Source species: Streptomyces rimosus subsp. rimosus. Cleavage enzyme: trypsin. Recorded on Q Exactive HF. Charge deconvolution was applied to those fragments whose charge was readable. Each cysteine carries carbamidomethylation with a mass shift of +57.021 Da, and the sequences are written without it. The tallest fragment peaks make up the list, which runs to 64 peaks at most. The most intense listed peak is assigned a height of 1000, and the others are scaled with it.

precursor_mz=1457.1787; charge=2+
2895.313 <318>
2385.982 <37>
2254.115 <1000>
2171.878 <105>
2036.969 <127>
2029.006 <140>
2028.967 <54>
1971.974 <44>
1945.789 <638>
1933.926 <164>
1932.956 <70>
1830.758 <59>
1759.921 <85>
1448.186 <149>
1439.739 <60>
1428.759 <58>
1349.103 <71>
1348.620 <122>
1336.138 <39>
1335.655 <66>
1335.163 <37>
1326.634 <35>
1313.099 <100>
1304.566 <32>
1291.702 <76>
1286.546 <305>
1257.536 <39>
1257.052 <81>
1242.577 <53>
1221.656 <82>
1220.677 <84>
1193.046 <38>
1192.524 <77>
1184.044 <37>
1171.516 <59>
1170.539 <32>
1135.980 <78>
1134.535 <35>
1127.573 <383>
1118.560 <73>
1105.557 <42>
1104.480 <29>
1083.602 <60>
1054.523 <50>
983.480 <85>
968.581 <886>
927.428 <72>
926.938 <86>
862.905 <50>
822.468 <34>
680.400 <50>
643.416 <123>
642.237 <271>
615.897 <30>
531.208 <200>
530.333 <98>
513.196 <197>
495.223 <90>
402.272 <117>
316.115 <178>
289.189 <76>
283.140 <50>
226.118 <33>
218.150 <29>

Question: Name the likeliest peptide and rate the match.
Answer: (+42.01)-SDANTEPQGPDTTEHAHDPEVLQLAAK
Match confidence: 0.99

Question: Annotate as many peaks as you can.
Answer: 218.150 y2; 226.118 internal-PQ; 283.140 internal-PQG; 289.189 y3; 316.115 b3; 402.272 y4; 495.223 internal-PQGPD; 513.196 b5-H2O; 530.333 y5; 531.208 b5; 642.237 b6-H2O; 643.416 y6; 680.400 internal-PEVLQL; 968.581 y9; 1083.602 y10; 1118.560 y21-H2O 2+; 1127.573 y21 2+; 1135.980 b21 2+; 1192.524 b22 2+; 1220.677 y11; 1291.702 y12; 1304.566 b24-NH3 2+; 1313.099 b24 2+; 1326.634 y25-NH3 2+; 1335.163 y25 2+; 1335.655 y25 2+ isotope; 1348.620 b25 2+; 1428.759 y13; 1448.186 precursor-H2O 2+; 1759.921 y16; 1830.758 b17; 1945.789 b18; 1971.974 y18; 2029.006 y19; 2171.878 b20; 2254.115 y21

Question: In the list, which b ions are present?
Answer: b3, b5, b17, b18, b20, b21, b22, b24 and b25.